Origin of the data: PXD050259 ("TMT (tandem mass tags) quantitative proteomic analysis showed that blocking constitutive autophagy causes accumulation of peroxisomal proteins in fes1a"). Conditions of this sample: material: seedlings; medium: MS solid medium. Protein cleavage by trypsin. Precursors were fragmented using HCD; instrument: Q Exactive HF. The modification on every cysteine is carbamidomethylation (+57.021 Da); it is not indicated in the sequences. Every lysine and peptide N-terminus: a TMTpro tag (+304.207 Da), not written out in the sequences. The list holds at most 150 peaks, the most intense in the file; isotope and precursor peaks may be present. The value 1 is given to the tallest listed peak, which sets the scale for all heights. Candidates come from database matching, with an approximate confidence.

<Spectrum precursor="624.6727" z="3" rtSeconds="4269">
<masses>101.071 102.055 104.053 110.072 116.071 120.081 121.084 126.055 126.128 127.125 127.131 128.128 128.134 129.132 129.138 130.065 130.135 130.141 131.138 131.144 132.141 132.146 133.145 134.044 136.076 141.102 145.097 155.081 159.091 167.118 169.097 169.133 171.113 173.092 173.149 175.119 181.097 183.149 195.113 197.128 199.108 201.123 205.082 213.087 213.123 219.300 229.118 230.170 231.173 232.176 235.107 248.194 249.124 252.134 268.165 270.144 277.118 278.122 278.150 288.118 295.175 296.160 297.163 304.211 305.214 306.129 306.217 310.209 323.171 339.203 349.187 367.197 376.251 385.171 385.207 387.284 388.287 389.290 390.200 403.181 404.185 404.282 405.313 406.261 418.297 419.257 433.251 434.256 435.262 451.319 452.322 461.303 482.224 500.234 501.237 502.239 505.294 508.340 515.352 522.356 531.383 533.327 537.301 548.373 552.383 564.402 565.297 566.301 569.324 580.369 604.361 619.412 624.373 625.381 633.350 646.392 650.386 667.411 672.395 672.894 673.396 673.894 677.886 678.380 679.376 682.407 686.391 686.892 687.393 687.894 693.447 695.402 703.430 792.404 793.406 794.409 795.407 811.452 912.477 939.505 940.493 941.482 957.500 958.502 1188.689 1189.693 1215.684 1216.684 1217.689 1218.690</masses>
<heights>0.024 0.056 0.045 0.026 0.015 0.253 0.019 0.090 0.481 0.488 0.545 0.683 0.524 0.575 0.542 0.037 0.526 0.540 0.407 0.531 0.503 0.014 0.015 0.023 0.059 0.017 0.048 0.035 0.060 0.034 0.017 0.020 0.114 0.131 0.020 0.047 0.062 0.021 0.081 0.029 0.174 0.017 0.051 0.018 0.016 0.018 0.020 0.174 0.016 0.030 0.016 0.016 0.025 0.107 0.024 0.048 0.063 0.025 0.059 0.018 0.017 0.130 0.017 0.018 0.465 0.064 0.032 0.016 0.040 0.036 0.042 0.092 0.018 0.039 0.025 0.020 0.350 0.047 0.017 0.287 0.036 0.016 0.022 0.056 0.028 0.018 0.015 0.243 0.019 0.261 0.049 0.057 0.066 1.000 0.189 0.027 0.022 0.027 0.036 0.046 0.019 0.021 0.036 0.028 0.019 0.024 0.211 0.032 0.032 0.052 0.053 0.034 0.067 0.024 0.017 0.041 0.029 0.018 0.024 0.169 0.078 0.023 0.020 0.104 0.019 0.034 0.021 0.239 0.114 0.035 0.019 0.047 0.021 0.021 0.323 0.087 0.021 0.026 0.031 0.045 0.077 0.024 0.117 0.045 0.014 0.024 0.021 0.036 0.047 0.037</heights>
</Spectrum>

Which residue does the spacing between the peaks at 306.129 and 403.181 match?
For a gap of 97.052, the match is proline (P), with residue mass 97.053.

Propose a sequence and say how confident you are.
EMIDFKPPTAN(deam) - near certain

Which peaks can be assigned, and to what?
102.055 -> imm E, 104.053 -> imm M, 120.081 -> imm F, 121.084 -> imm F iso1, 126.128 -> tag reporter, 127.125 -> tag reporter, 127.131 -> tag reporter, 128.128 -> tag reporter, 128.134 -> tag reporter, 129.132 -> tag reporter, 129.138 -> tag reporter, 130.135 -> tag reporter, 130.141 -> tag reporter, 131.138 -> tag reporter, 131.144 -> tag reporter, 132.141 -> tag reporter, 132.146 -> tag reporter, 133.145 -> tag reporter, 145.097 -> int TA-CO, 155.081 -> int TA-H2O, 167.118 -> int PP-CO, 171.113 -> int PT-CO, 173.092 -> int TA, 181.097 -> int PT-H2O, 195.113 -> int PP, 199.108 -> int PT, 201.123 -> int ID-CO, 205.082 -> y_2, 229.118 -> int ID, 252.134 -> int PTA-H2O, 270.144 -> int PTA, 278.150 -> int PPT-H2O, 288.118 -> y_3-H2O, 296.160 -> int PPT, 297.163 -> int PPT iso1, 305.214 -> cleaved tag, 306.129 -> y_3, 306.217 -> cleaved tag iso1, 367.197 -> int PPTA, 385.171 -> y_4-H2O, 403.181 -> y_4, 404.185 -> y_4 iso1, 406.261 -> a_1, 434.256 -> b_1, 435.262 -> b_1 iso1, 482.224 -> y_5-H2O, 500.234 -> y_5, 501.237 -> y_5 iso1, 502.239 -> y_5 iso2, 537.301 -> a_2, 565.297 -> b_2, 566.301 -> b_2 iso1, 650.386 -> a_3, 677.886 -> b_6-H2O^2+, 678.380 -> b_3, 686.892 -> b_6^2+, 687.393 -> b_6^2+ iso1, 687.894 -> b_6^2+ iso2, 695.402 -> int DFK, 793.406 -> b_4, 794.409 -> b_4 iso1, 795.407 -> b_4 iso2

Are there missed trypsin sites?
None were missed.